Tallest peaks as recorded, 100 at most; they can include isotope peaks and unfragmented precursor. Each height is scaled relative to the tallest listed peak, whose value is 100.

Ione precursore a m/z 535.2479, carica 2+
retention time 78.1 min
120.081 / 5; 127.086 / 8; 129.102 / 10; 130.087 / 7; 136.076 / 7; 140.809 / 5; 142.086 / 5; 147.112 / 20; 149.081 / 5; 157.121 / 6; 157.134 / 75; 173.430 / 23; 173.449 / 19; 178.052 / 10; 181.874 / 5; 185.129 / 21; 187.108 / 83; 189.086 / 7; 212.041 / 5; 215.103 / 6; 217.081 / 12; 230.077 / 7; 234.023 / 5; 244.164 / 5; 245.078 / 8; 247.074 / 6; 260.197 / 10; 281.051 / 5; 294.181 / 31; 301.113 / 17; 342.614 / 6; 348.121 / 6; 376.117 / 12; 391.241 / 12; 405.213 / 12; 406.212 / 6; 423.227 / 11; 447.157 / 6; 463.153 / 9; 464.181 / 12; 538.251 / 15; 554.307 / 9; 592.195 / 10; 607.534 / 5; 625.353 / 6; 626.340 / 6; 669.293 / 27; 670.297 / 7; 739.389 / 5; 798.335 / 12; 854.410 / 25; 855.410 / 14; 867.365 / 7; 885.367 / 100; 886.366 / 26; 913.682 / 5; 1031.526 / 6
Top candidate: ALSEMDEFK
Confidence: 99%
Alternatives: none in contention
PTMs: none; Molecular formula: C46H72N10O17S; Error: +1.4 ppm; From protein: Dynein axonemal heavy chain 17 (Dnah17, Q69Z23); Protein's organism: Mus musculus; Stretches of unproven order: A1-L2
Fragment annotation: y1 +K = 147.112, y2 +F = 294.181, y3 +E = 423.227, y4 +D = 538.251, y5 +M = 669.293, y6 +E = 798.335, y7 +S = 885.367, b2 +AL = 185.129, y1-H2O = 129.102, y1-NH3 = 130.087, y3-H2O = 405.213, y7-H2O = 867.365, a2 = 157.134, a3 = 244.164, int(SE-CO) = 189.086, int(SE) = 217.081, int(DE) = 245.078, int(MD) = 247.074, int(SEM) = 348.121, int(EMD) = 376.117, int(SEMD) = 463.153, immonium F = 120.081, y3-H2O M+1 = 406.212, y5 M+1 = 670.297, y7 M+1 = 886.366

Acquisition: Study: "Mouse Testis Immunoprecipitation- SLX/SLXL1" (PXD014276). The biological source of the sample is Mus musculus. Immunoprecipitation of SLX/SLXL1 from mouse testis lysate followed by mass spectrometry. Testes from wild type, Slx knockout, Slxl1 knockout and double knockout males were compared to identify interacting proteins. Testis lysate IP with SLX/SLXL1 antibody on protein A Dynabeads, on-bead trypsin digestion, C18 desalting, nano LC (C18 50 cm, 180 min gradient), Orbitrap Fusion, data-dependent CID. The protease used was trypsin. Precursor fragmentation: HCD.